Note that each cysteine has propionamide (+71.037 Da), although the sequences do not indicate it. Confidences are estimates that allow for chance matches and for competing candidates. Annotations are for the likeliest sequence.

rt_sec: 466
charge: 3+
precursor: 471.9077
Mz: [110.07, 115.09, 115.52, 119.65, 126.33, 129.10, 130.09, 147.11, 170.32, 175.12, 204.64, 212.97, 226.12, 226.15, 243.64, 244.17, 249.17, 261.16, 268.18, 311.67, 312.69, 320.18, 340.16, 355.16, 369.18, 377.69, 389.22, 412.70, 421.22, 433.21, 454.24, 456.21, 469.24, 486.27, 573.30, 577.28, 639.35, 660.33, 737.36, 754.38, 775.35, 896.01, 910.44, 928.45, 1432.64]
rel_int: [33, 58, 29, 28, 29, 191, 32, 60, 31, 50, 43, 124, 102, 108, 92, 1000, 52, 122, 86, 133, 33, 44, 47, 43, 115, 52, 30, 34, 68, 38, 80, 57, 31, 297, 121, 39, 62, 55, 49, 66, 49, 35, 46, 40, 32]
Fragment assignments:
ion	m/z
y1-H2O+	129.10
y1-NH3+	130.09
y1+	147.11
internal-PQ	226.12
y4++	243.64
y2+	261.16
b2-NH3+	268.18
b6-NH3++	311.67
b6++	320.18
internal-PAAD	355.16
b7-NH3++	369.18
b7++	377.69
y3+	389.22
b8-NH3++	412.70
b8++	421.22
b9-NH3++	456.21
y4-NH3+	469.24
y4+	486.27
y5+	573.30
b11++	577.28
b6+	639.35
y6+	660.33
b7-NH3+	737.36
b7+	754.38
y7+	775.35
b9-H2O+	910.44
b9+	928.45
Top hit: KRPAADDSSPQNK
Estimated probability: 99%
Modified residues: none | Chemical formula: C57H96N20O22 | Monoisotopic mass: 1412.7008 Da | Matched intensity: 53% | Bonds covered: 7 of 12 | Organism: Bos taurus

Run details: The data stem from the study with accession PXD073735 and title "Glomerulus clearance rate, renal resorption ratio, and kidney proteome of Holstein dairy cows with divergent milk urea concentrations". Source organism: Bos taurus. Sample conditions: strain: German Holstein; material: kidney cortex and medulla; medium: total mixed ration, 15% crude protein. The proteins were cleaved with trypsin. MS used: Q Exactive HF.